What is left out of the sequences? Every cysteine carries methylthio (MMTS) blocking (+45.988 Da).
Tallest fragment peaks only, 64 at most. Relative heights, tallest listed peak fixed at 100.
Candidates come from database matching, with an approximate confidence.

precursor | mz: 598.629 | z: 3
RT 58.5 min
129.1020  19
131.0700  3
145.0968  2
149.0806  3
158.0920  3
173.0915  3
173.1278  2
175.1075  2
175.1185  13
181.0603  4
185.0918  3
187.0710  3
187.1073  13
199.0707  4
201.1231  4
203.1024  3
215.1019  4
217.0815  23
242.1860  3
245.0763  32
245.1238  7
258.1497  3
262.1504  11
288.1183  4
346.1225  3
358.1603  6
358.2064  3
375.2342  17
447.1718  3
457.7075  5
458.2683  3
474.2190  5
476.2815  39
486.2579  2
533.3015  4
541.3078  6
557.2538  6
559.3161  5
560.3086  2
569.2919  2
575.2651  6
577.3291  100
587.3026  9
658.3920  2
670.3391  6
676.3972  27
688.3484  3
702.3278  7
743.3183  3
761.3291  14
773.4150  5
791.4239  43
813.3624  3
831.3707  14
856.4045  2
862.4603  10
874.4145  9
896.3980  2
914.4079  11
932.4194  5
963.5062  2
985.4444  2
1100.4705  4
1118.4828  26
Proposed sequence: DEIKTDETADVTTLSR
Est. probability: 99%
Mods: none
Elemental formula: C73H124N20O32
Calculated mass: 1792.8691 Da
Bond coverage: 14 of 15
From protein: Uncharacterized protein (AXG93_2381s1380, A0A176VQ56)
Precursor neutral mass: 1792.865 Da
Fragment matches: 577.3291 y5; 791.4239 y7; 476.2815 y4; 245.0763 b2; 676.3972 y6; 1118.4828 b10; 217.0815 a2; 375.2342 y3; 831.3707 b7; 175.1185 y1; 187.1073 int(DV-28); 914.4079 b8-18; 262.1504 y2; 862.4603 y8; 587.3026 b5; 702.3278 b6; 245.1238 y2-17; 358.1603 b3; 932.4194 b8; 457.7075 b8-18(2+); 773.4150 y7-18; 559.3161 y5-18; 474.2190 int(KTDE); 288.1183 int(TAD); 201.1231 int(VT); 1100.4705 b10-18; 215.1019 int(DV); 187.0710 int(AD); 185.0918 int(TT-18); 358.2064 y3-17; 203.1024 int(TT); 242.1860 int(IK); 158.0920 y1-17; 813.3624 b7-18; 458.2683 y4-18; 346.1225 int(TDE); 173.0915 int(TA); 447.1718 int(TDET); 569.2919 b5-18; 175.1075 int(TT-28); 658.3920 y6-18; 963.5062 y9; 173.1278 int(VT-28); 486.2579 b4; 145.0968 int(TA-28); 985.4444 b9-18

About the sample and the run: Species: Marchantia polymorpha. The protease used was trypsin. Setup: Orbitrap Exploris 480, HCD.